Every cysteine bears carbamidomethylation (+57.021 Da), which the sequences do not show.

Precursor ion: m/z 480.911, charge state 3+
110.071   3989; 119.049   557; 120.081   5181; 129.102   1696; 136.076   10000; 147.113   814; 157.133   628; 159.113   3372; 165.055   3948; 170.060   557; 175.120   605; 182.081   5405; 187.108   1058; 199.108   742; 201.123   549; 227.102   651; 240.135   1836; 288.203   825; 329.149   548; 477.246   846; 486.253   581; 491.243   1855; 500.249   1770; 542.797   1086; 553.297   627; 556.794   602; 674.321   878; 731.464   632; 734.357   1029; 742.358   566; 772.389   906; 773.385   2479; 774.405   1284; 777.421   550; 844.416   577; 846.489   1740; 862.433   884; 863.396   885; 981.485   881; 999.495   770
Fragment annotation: y1 +Y (182.081) | y2 +F (329.149) | b7 (862.433) | b8 +H (999.495) | b8^2+ (500.249) | b9^2+ +L (556.794) | b2-H2O (240.135) | b5-H2O (553.297) | b7-H2O (844.416) | b8-H2O (981.485) | b8-H2O^2+ (491.243) | immonium H (110.071) | immonium F (120.081) | immonium Y (136.076)
Candidates:
* EKLEAYQHLFY (80%)

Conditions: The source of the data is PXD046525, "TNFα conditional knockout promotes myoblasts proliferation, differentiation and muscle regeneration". The sample was obtained from Mus musculus. Sample conditions: material: primary myoblasts; genotype: floxed control (Tnf flox); time: 2 days differentiation; extract: cytoplasmic protein fraction. Cleavage enzyme: trypsin. Run on Orbitrap Exploris 480, fragmented with HCD.